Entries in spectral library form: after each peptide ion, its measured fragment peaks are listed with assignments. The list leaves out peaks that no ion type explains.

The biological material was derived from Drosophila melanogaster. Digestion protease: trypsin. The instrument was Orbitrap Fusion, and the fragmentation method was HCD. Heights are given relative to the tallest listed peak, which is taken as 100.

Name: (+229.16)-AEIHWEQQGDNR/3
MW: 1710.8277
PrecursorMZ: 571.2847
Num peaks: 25
110.071 100 immonium H
112.087 9 immonium R-17
158.092 15 y1-17
159.091 69 immonium W
175.119 86 y1
230.170 30 whole tag
272.135 13 y2-17
273.211 4 a1
289.161 43 y2
301.207 8 b1
340.700 13 b4^2
402.255 12 a2
430.249 79 b2
461.211 6 y4
498.261 4 b6^2
515.339 17 a3
543.334 58 b3
589.268 7 y5
652.398 12 a4
680.392 25 b4
700.299 8 y6-17
717.327 12 y6
828.357 4 y7-18
846.369 15 y7
1032.448 11 y8
Probability: 99%

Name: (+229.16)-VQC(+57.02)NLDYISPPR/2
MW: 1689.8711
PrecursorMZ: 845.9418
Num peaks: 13
136.075 7 immonium Y
175.119 13 y1
230.170 100 whole tag
301.243 15 a1
329.237 9 b1
352.198 18 y3-17
369.224 13 y3
456.257 8 y4
731.368 8 b4
732.401 39 y6
959.483 26 b6
1122.547 13 b7
1362.643 11 y11
Probability: 99%